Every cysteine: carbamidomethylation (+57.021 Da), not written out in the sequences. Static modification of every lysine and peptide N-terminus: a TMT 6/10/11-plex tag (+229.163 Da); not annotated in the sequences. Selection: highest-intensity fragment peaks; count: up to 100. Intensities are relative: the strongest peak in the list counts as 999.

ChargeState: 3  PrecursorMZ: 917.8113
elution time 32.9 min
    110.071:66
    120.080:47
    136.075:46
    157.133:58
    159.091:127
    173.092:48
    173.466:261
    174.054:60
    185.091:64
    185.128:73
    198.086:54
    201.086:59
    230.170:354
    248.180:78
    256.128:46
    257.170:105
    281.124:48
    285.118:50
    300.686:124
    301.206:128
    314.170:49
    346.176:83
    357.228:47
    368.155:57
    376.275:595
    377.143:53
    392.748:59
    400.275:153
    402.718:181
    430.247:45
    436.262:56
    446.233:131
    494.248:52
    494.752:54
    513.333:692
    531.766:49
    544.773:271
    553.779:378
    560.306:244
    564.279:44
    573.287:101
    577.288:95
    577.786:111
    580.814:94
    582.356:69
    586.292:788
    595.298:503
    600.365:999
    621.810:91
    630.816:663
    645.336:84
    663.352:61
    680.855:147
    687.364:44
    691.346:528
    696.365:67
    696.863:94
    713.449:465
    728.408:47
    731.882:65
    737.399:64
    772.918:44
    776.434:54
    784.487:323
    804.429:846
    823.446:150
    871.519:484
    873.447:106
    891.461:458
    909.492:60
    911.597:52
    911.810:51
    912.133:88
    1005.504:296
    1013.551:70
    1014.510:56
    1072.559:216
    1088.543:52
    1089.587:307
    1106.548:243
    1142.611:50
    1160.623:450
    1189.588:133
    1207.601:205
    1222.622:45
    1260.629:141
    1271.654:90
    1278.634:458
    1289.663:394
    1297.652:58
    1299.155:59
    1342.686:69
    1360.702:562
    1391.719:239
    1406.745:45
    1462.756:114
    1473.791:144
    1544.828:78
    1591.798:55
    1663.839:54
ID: AVCMLSNTTAIAEAW(+31.99)SALSHK (90%)
Chemical formula: C113[13C]8H197N29[15N]2O37S2; Calculated mass: 2750.4137 Da; Precursor mass error: -0.6 ppm; Matched intensity: 70%; Cleavages seen: 20 of 20; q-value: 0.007; Measured neutral mass: 2750.412 Da
Peak assignments:
* 110.07 = imm H
* 157.13 = int(AI-CO)
* 159.09 = imm W
* 173.09 = int(TA)
* 185.13 = int(AI)
* 201.09 = int(AE)
* 230.17 = tag ion
* 257.17 = y2++
* 300.69 = y3++
* 301.21 = b1+
* 314.17 = int(IAE)
* 357.23 = y4++
* 376.28 = y1+
* 377.14 = int(AW(+31.99)S)
* 392.75 = y5++
* 400.28 = b2+
* 436.26 = y6++
* 513.33 = y2+
* 560.31 = b3+
* 580.81 = y8++
* 582.36 = y3-H2O+
* 600.37 = y3+
* 645.34 = y9++
* 663.35 = a4+
* 680.86 = y10++
* 691.35 = b4+
* 713.45 = y4+
* 737.40 = y11++
* 772.92 = y12++
* 776.43 = a5+
* 784.49 = y5+
* 804.43 = b5+
* 823.45 = y13++
* 871.52 = y6+
* 873.45 = b6-H2O+
* 891.46 = b6+
* 911.81 = precursor-H2O+++
* 912.13 = precursor-NH3+++
* 1005.50 = b7+
* 1072.56 = y7-NH3+
* 1088.54 = b8-H2O+
* 1089.59 = y7+
* 1106.55 = b8+
* 1142.61 = y8-H2O+
* 1160.62 = y8+
* 1189.59 = b9-H2O+
* 1207.60 = b9+
* 1260.63 = b10-H2O+
* 1271.65 = y9-H2O+
* 1278.63 = b10+
* 1289.66 = y9+
* 1342.69 = y10-H2O+
* 1360.70 = y10+
* 1391.72 = b11+
* 1462.76 = b12+
* 1473.79 = y11+
* 1544.83 = y12+
* 1591.80 = b13+

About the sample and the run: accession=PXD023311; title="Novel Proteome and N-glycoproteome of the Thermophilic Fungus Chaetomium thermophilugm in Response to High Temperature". The sample is from Thermochaetoides thermophila. Sample conditions: strain: CGMCC 3.17990; material: mycelium; medium: CCM medium; time: 3 days growth; temperature: 30, 50 and 55 °C mixed in one TMT set; fraction: 11. The protease used was trypsin. Acquired on Q Exactive Plus with HCD.